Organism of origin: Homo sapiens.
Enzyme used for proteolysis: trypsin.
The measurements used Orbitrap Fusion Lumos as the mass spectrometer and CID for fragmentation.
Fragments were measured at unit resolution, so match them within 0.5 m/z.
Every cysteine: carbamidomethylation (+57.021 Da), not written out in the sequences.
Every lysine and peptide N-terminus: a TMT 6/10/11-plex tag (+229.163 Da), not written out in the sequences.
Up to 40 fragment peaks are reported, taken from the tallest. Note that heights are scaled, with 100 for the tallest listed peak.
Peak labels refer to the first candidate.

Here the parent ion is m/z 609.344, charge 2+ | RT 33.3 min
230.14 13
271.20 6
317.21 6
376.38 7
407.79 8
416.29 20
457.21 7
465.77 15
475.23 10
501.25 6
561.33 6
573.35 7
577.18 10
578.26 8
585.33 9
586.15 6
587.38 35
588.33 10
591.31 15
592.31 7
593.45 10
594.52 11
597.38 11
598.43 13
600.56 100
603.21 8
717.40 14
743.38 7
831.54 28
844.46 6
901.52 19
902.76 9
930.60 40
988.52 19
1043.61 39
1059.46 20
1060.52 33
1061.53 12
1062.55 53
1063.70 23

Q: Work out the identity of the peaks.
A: y4 at 501.25; y6 +QN at 743.38; y7 +T at 844.46; y8 +G at 901.52; b1 +S at 317.21; b3 +GT at 475.23; b5 +QN at 717.40; b6 +N at 831.54; b7 +V at 930.60; b8 +L at 1043.61; y2-NH3 at 271.20; y5-H2O at 597.38; y5-NH3 at 598.43; b3-H2O at 457.21; b4-H2O at 585.33; prec-H2O++ at 600.56

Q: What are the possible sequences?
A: SGTQNNVLR, 0.99

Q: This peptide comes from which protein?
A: Complement component C7 (C7, P10643), residues 364 to 372.

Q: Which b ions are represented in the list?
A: b1, b3, b5, b6, b7 and b8.

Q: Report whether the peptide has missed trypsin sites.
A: Missed sites: 0.